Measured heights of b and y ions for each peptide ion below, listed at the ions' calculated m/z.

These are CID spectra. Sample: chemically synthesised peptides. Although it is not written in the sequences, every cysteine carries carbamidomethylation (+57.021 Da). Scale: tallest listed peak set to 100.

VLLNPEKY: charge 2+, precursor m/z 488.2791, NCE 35
182.081	13	y1
213.160	48	b2
268.639	1	y4++
310.176	8	y2
325.661	1	y5++
326.244	14	b3
382.203	9	y6++
397.742	4	b7++
438.745	5	y7++
439.219	5	y3
440.287	26	b4
536.271	51	y4
537.340	14	b5
650.314	44	y5
666.382	12	b6
763.398	100	y6
794.477	25	b7
876.483	6	y7

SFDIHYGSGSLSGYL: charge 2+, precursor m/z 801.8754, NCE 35
235.108	1	b2
295.165	8	y2
350.135	7	b3
352.187	4	y3
439.219	8	y4
454.201	1	b8++
463.219	3	b4
482.712	1	b9++
526.228	1	b10++
552.303	6	y5
582.770	2	b11++
600.278	10	b5
626.286	4	b12++
627.312	8	y12++
639.335	3	y6
654.796	9	b13++
684.825	7	y13++
696.356	4	y7
736.328	100	b14++
758.359	2	y14++
763.341	10	b6
783.388	24	y8
820.362	6	b7
840.410	6	y9
907.394	8	b8
964.416	5	b9
1003.473	10	y10
1051.448	11	b10
1140.532	11	y11
1164.532	27	b11
1251.564	26	b12
1253.616	5	y12
1308.585	21	b13
1368.643	6	y13
1471.649	2	b14
1515.711	1	y14

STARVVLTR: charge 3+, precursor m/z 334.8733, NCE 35
138.587	1	y2++
175.119	1	y1
189.087	17	b2
195.129	3	y3++
208.616	1	b4++
244.663	4	y4++
258.150	2	b5++
260.124	1	b3
276.167	6	y2
294.197	7	y5++
307.685	22	b6++
364.227	4	b7++
372.248	3	y6++
389.251	35	y3
407.767	100	y7++
414.751	1	b8++
416.225	2	b4
458.290	11	y8++
488.319	2	y4
515.294	5	b5
587.388	1	y5
614.362	2	b6
727.446	1	b7

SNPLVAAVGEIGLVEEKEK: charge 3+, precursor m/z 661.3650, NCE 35
202.082	13	b2
267.150	1	y4++
276.155	4	y2
299.135	4	b3
381.206	4	y6++
404.250	4	y3
412.219	10	b4
437.748	3	y7++
466.258	5	y8++
511.287	15	b5
522.800	5	y9++
533.293	8	y4
582.325	17	b6
587.322	16	y10++
615.832	21	y11++
653.362	16	b7
700.885	29	y13++
736.404	100	y14++
752.430	15	b8
761.404	8	y6
785.938	52	y15++
809.452	6	b9
842.480	34	y16++
853.970	15	b17++
874.488	8	y7
918.491	17	b18++
931.509	6	y8
938.494	9	b10
948.028	5	y18++
1044.594	3	y9
1051.578	3	b11
1108.600	1	b12
1173.636	2	y10
1230.658	1	y11
1329.726	1	y12
1400.763	1	y13
1578.837	1	b16

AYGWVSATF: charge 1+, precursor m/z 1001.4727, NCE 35
292.129	1	b3
425.203	1	y4
478.208	13	b4
524.271	15	y5
577.277	52	b5
664.309	15	b6
710.351	7	y6
735.346	79	b7
767.372	7	y7
836.394	100	b8
930.436	4	y8

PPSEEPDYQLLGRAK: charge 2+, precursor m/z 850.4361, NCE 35
282.145	3	b3
374.251	2	y3
393.253	3	y7++
411.187	18	b4
431.272	14	y4
474.785	1	y8++
532.298	1	y9++
540.230	41	b5
544.357	8	y5
580.825	15	y10++
637.283	3	b6
645.346	3	y11++
657.441	13	y6
709.867	3	y12++
741.865	21	b13++
752.310	72	b7
753.383	38	y13++
777.383	22	b14++
785.499	16	y7
801.910	90	y14++
915.373	3	b8
948.562	95	y8
1043.432	5	b9
1063.589	5	y9
1156.516	5	b10
1160.642	100	y10
1269.600	6	b11
1289.685	18	y11
1326.621	1	b12
1418.727	7	y12
1482.722	1	b13
1505.759	9	y13
1553.759	1	b14
1602.812	2	y14

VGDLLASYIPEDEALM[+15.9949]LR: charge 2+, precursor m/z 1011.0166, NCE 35
288.203	1	y2
385.208	1	b4
435.238	2	y3
498.292	3	b5
548.323	2	y4
569.329	4	b6
619.360	1	y5
656.361	2	b7
683.340	1	y11++
748.402	3	y6
762.374	1	y13++
819.425	15	b8
863.429	2	y7
932.509	37	b9
961.482	1	y17++
992.472	2	y8
1029.562	1	b10
1089.525	100	y9
1158.604	1	b11
1202.609	29	y10
1273.631	1	b12
1365.672	8	y11
1402.674	1	b13
1452.704	10	y12
1473.711	1	b14
1523.741	7	y13
1586.795	1	b15
1636.825	1	y14
1733.830	1	b16
1846.914	1	b17

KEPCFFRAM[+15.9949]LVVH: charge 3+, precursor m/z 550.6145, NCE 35
156.077	2	y1
178.102	1	b3++
234.152	1	y4++
255.145	3	y2
258.118	3	b4++
258.145	3	b2
307.670	1	y5++
343.189	1	y6++
354.214	1	y3
355.198	1	b3
405.186	1	b6++
421.239	1	y7++
467.298	1	y4
483.237	1	b7++
494.773	2	y8++
515.228	1	b4
518.755	1	b8++
568.308	2	y9++
592.273	1	b9++
614.333	1	y5
648.323	3	y10++
648.815	3	b10++
662.297	1	b5
685.370	1	y6
696.849	100	y11++
747.883	30	b12++
761.371	25	y12++
809.365	1	b6
841.471	1	y7
965.466	1	b7
988.540	1	y8
1036.503	1	b8
1135.608	1	y9
1183.539	1	b9
1295.639	1	y10
1296.623	1	b10
1395.691	1	b11

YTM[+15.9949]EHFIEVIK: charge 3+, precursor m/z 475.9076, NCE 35
147.113	2	y1
180.136	1	y3++
260.197	2	y2
265.118	9	b2
301.200	1	y5++
339.631	6	b5++
359.265	4	y3
374.734	8	y6++
412.154	1	b3
413.165	4	b6++
443.263	6	y7++
488.308	9	y4
507.785	5	y8++
534.229	3	b8++
541.196	1	b4
581.302	56	y9++
583.763	5	b9++
601.392	11	y5
631.826	100	y10++
640.305	1	b10++
678.255	5	b5
748.460	8	y6
825.324	1	b6
885.519	1	y7
938.408	1	b7
1014.562	1	y8
1067.450	1	b8
1166.519	2	b9

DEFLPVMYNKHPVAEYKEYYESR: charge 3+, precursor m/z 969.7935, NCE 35
359.164	1	y5++
391.194	1	y3
392.145	8	b3
487.733	1	y7++
505.229	2	b4
554.257	1	y4
569.264	1	y8++
602.282	1	b5
619.300	1	b10++
633.786	1	y9++
669.304	1	y10++
687.829	1	b11++
701.350	1	b6
717.320	3	y5
736.356	2	b12++
767.365	5	y12++
785.890	1	b13++
821.408	2	b14++
832.391	1	b7
835.894	3	y13++
846.363	5	y6
885.930	3	b15++
899.942	1	y14++
956.963	1	y15++
974.458	2	y7
995.454	1	b8
1031.509	2	b17++
1038.495	8	y16++
1096.030	1	b18++
1104.015	10	y17++
1109.497	1	b9
1137.521	4	y8
1153.549	4	y18++
1177.562	1	b19++
1202.076	100	y19++
1237.592	1	b10
1258.618	6	y20++
1259.093	6	b20++
1266.564	3	y9
1323.615	9	b21++
1332.152	1	y21++
1337.601	3	y10
1367.131	1	b22++
1374.651	1	b11
1396.673	1	y22++
1436.669	1	y11
1471.704	1	b12
1533.722	5	y12
1570.772	1	b13
1641.809	1	b14
1670.781	2	y13
1770.852	1	b15
1798.876	1	y14
1912.919	1	y15
1933.915	1	b16

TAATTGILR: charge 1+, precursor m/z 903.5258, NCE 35
288.203	28	y2
345.177	30	b4
401.287	18	y3
446.225	11	b5
458.309	75	y4
503.246	41	b6
559.356	98	y5
616.330	100	b7
660.404	79	y6
729.414	43	b8
731.441	65	y7
802.478	58	y8

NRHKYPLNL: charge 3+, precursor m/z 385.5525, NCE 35
132.102	14	y1
136.079	1	b2++
204.609	3	b3++
246.145	5	y2
268.656	3	b4++
271.151	6	b2
350.188	8	b5++
359.229	2	y3
374.224	28	y6++
398.714	1	b6++
408.210	2	b3
455.256	34	b7++
512.278	100	b8++
536.305	1	b4
619.345	1	y5
699.369	1	b5
747.440	1	y6
796.421	1	b6
909.505	1	b7